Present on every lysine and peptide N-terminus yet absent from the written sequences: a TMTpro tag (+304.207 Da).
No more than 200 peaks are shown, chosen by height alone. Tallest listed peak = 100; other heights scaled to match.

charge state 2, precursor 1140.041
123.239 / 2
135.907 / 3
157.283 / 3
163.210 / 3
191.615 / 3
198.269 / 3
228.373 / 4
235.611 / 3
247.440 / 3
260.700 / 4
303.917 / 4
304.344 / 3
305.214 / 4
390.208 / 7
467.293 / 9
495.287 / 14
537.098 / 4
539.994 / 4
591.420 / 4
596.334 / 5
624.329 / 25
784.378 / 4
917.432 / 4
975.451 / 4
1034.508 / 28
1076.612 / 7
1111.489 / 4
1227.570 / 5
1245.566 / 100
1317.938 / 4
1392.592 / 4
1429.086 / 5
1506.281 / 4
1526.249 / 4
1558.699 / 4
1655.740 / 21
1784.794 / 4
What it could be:
1) W[Trp->Kynurenin]EPPTDPSSGPATEESQR (low, 40%)
2) another sequence or form (low, 60%)
Neutral mass: 2278.067 Da
Explained peaks: 305.214 is whole tag, 390.208 is y3, 467.293 is a1, 495.287 is b1, 596.334 is a2, 624.329 is b2, 917.432 is y8, 1034.508 is b6, 1245.566 is y12, 1558.699 is y15, 1655.740 is y16, 1784.794 is y17

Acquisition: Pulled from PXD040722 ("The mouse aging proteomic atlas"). organism=Mus musculus. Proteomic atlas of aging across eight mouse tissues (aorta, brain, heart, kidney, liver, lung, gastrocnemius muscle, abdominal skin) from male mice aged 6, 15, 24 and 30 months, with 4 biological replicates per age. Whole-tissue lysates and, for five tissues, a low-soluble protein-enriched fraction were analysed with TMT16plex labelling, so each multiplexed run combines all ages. The sample: strain: C57BL/6J; genotype: wild type; mixed in run: ages 6, 15, 24 and 30 months. Digestion: trypsin. Mass spectrometer used: Orbitrap Fusion Lumos.